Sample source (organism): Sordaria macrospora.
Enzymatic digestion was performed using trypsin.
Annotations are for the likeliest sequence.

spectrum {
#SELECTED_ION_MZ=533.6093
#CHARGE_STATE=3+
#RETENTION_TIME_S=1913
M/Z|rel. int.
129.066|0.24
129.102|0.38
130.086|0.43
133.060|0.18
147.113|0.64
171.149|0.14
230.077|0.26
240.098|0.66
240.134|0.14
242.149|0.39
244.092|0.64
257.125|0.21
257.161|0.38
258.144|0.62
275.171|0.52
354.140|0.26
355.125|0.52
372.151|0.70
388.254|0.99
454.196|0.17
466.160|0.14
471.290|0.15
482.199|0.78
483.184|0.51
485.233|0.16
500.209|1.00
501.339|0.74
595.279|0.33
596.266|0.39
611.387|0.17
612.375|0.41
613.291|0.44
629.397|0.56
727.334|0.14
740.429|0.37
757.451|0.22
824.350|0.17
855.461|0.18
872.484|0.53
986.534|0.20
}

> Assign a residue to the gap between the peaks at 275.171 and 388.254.
The gap amounts to 113.083; the matching residue is leucine or isoleucine (L/I) at residue mass 113.084.

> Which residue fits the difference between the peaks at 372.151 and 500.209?
Delta = 128.058; match: glutamine (Q) (residue mass 128.059).

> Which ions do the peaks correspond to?
- 147.11: y1
- 275.17: y2
- 388.25: y3
- 501.34: y4
- 629.40: y5
- 757.45: y6
- 872.48: y7
- 986.53: y8
- 257.13: b2
- 372.15: b3
- 500.21: b4
- 613.29: b5
- 727.33: b6
- 129.10: y1-H2O
- 130.09: y1-NH3
- 257.16: y2-H2O
- 258.14: y2-NH3
- 612.38: y5-NH3
- 740.43: y6-NH3
- 855.46: y7-NH3
- 240.10: b2-NH3
- 354.14: b3-H2O
- 355.13: b3-NH3
- 482.20: b4-H2O
- 483.18: b4-NH3
- 595.28: b5-H2O
- 596.27: b5-NH3
- 824.35: b7-H2O
- 230.08: internal ND
- 242.15: internal QL
- 244.09: internal QD
- 485.23: internal QDQL

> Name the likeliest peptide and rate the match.
QQDQLNDQQILQK
Confidence: 0.99